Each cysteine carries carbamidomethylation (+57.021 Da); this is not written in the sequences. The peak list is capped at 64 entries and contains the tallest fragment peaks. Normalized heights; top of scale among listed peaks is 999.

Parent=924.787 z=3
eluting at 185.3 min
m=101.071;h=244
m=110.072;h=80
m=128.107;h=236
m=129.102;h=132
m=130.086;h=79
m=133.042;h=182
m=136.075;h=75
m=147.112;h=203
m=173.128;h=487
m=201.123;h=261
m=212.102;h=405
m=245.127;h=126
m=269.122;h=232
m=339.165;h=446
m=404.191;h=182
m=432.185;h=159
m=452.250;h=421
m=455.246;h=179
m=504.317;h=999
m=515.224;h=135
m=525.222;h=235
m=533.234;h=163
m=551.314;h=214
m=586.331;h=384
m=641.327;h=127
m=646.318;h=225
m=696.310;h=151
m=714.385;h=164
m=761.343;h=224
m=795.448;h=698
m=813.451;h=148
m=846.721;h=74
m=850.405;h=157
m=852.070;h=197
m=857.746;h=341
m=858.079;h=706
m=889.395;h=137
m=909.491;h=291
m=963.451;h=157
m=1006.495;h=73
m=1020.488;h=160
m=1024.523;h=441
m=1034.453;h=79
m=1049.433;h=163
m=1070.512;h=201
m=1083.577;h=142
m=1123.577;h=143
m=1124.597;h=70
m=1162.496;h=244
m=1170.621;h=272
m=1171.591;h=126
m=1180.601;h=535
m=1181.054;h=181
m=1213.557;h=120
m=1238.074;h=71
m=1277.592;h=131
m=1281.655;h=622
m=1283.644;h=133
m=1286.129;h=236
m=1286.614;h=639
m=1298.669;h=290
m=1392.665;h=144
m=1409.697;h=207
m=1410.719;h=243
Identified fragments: immonium Q (101.07), immonium H (110.07), y1-H2O (129.10), y1-NH3 (130.09), immonium C(cam) (133.04), immonium Y (136.08), y1 (147.11), a2 (173.13), b2 (201.12), internal NP (212.10), internal PF (245.13), internal NPG (269.12), y8++ (455.25), y4 (504.32), y12++ (641.33), y7 (795.45), y8 (909.49), y17++ (963.45), y9-H2O (1006.50), y9 (1024.52), y19++ (1070.51), y10 (1123.58), y11 (1180.60), y22++ (1238.07), y23-H2O++ (1277.59), y12 (1281.66), y23++ (1286.61), y13-NH3 (1392.67), y13 (1409.70)
Sequence: VTPN[Deamidated]GYTLDQCIQTGVDNPGHPFIK - low; alternatively VTPNGYTLDQCIQTGVDNPGHPFIK with an M+1 precursor - very low; alternatively VTPNGYTLDQ[Deamidated]CIQTGVDNPGHPFIK - very low
Protein: Creatine kinase S-type, mitochondrial (CKMT2, P17540) | Protein positions: 80-104 | Observed mass: 2771.339 Da

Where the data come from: This sample is of Homo sapiens origin. The sample: fraction: 08. Digest: trypsin. Fragmentation = HCD.